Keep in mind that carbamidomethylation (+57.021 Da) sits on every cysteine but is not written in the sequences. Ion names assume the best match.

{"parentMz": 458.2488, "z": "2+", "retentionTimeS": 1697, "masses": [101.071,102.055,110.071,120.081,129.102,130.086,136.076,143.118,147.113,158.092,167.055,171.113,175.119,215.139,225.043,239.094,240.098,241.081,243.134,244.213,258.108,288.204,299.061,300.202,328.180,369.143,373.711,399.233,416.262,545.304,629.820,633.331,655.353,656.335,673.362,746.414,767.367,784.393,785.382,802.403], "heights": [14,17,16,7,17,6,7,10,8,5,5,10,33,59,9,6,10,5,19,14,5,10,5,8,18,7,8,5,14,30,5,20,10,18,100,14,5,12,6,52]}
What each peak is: 673.362 is y5, 215.139 is a2, 802.403 is y6, 175.119 is y1, 545.304 is y4, 243.134 is b2, 656.335 is y5-NH3, 328.180 is y5-H2O++, 102.055 is Imm-E, 101.071 is Imm-Q, 416.262 is y3, 784.393 is y6-H2O, 240.098 is internal EQ-H2O, 655.353 is y5-H2O, 288.204 is y2, 785.382 is y6-NH3, 258.108 is internal EQ, 399.233 is y3-NH3, 158.092 is y1-NH3
Call: LEQEQLR, almost certain, 99%
Mods: none
Explained intensity: 70%
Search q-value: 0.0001
Precursor neutral mass: 914.483 Da
Residues whose order the peaks leave open: none

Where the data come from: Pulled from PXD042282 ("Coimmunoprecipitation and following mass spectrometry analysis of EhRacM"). The sample comes from Entamoeba histolytica HM-1:IMSS. Experimental condition: strain: HM-1:IMSS; material: trophozoites; genotype: HA-EhRacM overexpression; treatment: DSP crosslinking; medium: BIS medium; extract: anti-HA co-immunoprecipitation eluate. The proteins underwent trypsin digestion. Data were collected on Orbitrap Fusion Lumos.